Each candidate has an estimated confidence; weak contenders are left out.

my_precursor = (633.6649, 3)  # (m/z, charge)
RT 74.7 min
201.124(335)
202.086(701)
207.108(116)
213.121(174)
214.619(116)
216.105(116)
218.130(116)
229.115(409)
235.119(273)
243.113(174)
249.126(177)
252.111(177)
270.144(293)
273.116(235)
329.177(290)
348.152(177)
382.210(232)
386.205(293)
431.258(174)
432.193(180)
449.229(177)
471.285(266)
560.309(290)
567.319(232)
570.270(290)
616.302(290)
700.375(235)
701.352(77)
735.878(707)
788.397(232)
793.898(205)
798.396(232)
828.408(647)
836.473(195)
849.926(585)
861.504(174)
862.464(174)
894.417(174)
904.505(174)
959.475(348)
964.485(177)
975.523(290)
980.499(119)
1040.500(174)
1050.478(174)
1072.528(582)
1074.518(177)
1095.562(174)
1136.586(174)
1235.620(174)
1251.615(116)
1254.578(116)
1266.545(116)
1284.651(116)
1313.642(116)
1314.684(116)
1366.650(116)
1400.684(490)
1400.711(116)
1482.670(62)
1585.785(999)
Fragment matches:
| m/z | ion |
|---|---|
| 431.258 | y4 |
| 560.309 | y5 +E |
| 828.408 | y7 +HM |
| 1072.528 | y9 +LM |
| 1400.711 | y12 +SQL |
| 849.926 | y15²⁺ +NAI |
| 201.124 | b2 +LS |
| 386.205 | b4 +NA |
Possible sequences:
* LSNAISQLLMHMENGLK, 90%
Modified residues: none; Chemical formula: C81H139N23O25S2; Theoretical neutral mass: 1897.9754 Da; Measured neutral mass: 1897.973 Da; Order not fixed by the main ion series: L1-S2, N3-A4, S6-L8, L9-M10, H11-M12, N14-K17

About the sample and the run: Sample origin: Oncorhynchus mykiss. Sample conditions: material: posterior intestinal mucosa; treatment: Yersinia ruckeri biotype 2 (A7959-11) bath exposure; time: 3 days post exposure; extract: FASP tryptic digest. Enzyme used for proteolysis: trypsin. Note that the instrument was TripleTOF 5600.